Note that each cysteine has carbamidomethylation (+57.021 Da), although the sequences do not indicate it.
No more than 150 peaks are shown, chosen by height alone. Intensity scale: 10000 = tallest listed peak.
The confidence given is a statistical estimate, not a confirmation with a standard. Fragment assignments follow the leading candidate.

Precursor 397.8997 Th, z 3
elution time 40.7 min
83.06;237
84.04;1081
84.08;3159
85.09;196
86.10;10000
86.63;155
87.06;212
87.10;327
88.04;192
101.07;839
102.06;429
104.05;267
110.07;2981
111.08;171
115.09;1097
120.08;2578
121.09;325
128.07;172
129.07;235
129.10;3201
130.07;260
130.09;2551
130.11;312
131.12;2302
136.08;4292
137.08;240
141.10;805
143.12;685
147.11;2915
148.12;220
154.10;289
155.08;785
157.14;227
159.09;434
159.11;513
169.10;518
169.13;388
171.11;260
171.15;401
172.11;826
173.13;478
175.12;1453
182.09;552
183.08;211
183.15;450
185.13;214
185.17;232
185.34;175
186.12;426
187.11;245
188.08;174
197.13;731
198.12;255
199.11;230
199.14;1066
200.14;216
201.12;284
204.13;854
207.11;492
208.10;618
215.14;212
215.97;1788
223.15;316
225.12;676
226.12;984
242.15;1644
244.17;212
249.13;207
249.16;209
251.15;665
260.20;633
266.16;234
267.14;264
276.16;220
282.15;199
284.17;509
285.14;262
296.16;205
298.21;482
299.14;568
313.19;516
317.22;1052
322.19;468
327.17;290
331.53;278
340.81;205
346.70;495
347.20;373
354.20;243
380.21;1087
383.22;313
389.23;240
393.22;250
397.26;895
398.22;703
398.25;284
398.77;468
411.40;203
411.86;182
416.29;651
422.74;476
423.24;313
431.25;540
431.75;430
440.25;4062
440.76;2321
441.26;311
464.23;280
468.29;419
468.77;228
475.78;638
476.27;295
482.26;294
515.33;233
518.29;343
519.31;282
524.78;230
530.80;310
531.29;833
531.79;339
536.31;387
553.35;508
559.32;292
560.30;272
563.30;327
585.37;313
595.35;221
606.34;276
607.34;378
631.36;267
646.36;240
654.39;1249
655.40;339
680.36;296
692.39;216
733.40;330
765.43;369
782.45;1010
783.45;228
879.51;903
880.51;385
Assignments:
| m/z | ion |
|---|---|
| 84.04 | imm. Q-NH3 |
| 84.08 | imm. K-NH3 |
| 85.09 | imm. K-NH3 M+1 |
| 86.10 | imm. L/I |
| 87.10 | imm. L/I M+1 |
| 101.07 | imm. Q |
| 110.07 | imm. H |
| 111.08 | imm. H M+1 |
| 129.10 | y1-H2O |
| 130.09 | y1-NH3 |
| 130.11 | y1-H2O M+1 |
| 141.10 | internal AP-CO |
| 143.12 | internal GL-CO |
| 147.11 | y1 |
| 148.12 | y1 M+1 |
| 159.11 | y3^2 |
| 169.10 | internal AP |
| 171.11 | internal GL |
| 198.12 | internal PQ-CO |
| 225.12 | b2-NH3 |
| 226.12 | internal PQ |
| 242.15 | b2 |
| 260.20 | y2 |
| 296.16 | b3-NH3 |
| 313.19 | b3 |
| 317.22 | y3 |
| 327.17 | internal PQT |
| 383.22 | y7-NH3^2 |
| 416.29 | y4 |
| 431.25 | y8-H2O^2 |
| 431.75 | y8-H2O^2 M+1 |
| 440.25 | y8^2 |
| 440.76 | y8^2 M+1 |
| 441.26 | y8^2 M+2 |
| 464.23 | internal PQTH |
| 475.78 | y9^2 |
| 476.27 | y9^2 M+1 |
| 530.80 | y10-H2O^2 |
| 531.29 | y10-NH3^2 |
| 531.79 | y10-NH3^2 M+1 |
| 553.35 | y5 |
| 563.30 | internal PQTHV |
| 654.39 | y6 |
| 655.40 | y6 M+1 |
| 765.43 | y7-NH3 |
| 782.45 | y7 |
| 879.51 | y8 |
| 880.51 | y8 M+1 |
Shortlist:
1. LQAPQTHVGLK	secure
Chemical formula: C53H90N16O15
Precursor error: +0.1 ppm
Intensity explained: 54%
Bonds covered: 9 of 10
Measured neutral mass: 1190.677 Da

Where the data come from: Proteins were cut into peptides with trypsin. These are HCD spectra acquired on Q Exactive HF-X.